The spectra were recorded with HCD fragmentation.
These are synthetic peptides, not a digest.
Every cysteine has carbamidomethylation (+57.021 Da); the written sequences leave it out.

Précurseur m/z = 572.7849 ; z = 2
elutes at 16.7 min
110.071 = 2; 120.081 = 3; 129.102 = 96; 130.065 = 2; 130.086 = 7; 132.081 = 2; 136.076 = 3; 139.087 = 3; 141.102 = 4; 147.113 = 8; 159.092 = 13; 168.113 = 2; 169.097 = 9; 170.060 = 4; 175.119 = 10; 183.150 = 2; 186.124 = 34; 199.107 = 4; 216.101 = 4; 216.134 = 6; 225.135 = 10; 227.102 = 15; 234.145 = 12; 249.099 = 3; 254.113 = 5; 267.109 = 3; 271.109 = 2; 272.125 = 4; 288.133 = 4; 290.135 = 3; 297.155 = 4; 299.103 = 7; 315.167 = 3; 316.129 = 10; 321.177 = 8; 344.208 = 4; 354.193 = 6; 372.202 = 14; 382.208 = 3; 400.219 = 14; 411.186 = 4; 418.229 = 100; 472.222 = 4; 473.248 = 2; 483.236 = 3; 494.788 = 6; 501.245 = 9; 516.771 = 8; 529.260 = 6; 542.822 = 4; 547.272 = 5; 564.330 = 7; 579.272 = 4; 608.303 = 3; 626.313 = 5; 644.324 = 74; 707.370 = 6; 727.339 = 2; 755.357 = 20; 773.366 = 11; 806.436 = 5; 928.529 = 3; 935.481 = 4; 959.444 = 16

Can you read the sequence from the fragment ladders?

The neutral mass of the precursor (m/z 572.7849, 2+) is 1143.555 Da.

y series, read from the C-terminus, beginning at water plus a proton (19.018):
y1 147.113: +128.095 = K
y2 234.145: +87.032 = S
y3 321.177: +87.032 = S
y4 418.229: +97.052 = P
y5 547.272: +129.043 = E
y6 644.324: +97.052 = P
y7 773.366: +129.042 = E
y8 959.444: +186.078 = W
From: last y ion; to: whole peptide (MH+); difference: 185.12 = possibly G + K (order not shown)

b ladder from the N-terminus, baseline proton = 1.007:
b2 186.124: +185.117 = possibly G + K (order not shown)
b3 372.202: +186.078 = W
b4 501.245: +129.043 = E
b6 727.339: +226.094 = possibly E + P (order not shown)

The steps fix {185.117}WEPEPSSK, where a mass stands for residues that they leave open.

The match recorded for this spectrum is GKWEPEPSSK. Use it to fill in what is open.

The gap of 185.117 is GK, calculated 185.116.
The peptide's calculated mass is 1143.556 Da.

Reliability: 99%
Assigned peaks: y4 = 418.229, y1-H2O = 129.102, y6 = 644.324, b2 = 186.124, y7-H2O = 755.357, y8 = 959.444, int. EP = 227.102, y4-H2O = 400.219, b3 = 372.202, imm W = 159.092, y2 = 234.145, y7 = 773.366, int. WE = 316.129, b4 = 501.245, b2-NH3 = 169.097, y3 = 321.177, y1 = 147.113, y1-NH3 = 130.086, y5-H2O = 529.260, b3-H2O = 354.193, y2-H2O = 216.134, int. PSS-H2O = 254.113, y6-H2O = 626.313, y5 = 547.272, int. EP-CO = 199.107, int. PSS = 272.125, int. WE-CO = 288.133, int. PEPS = 411.186, a3 = 344.208, b4-H2O = 483.236, a4 = 473.248, b2-H2O = 168.113, b6 = 727.339
Apparently also in the isolation window: LPEVKSTSER (2+), giving y1 = 175.119, y5 = 579.272, y6 = 707.370, y7 = 806.436, y8 = 935.481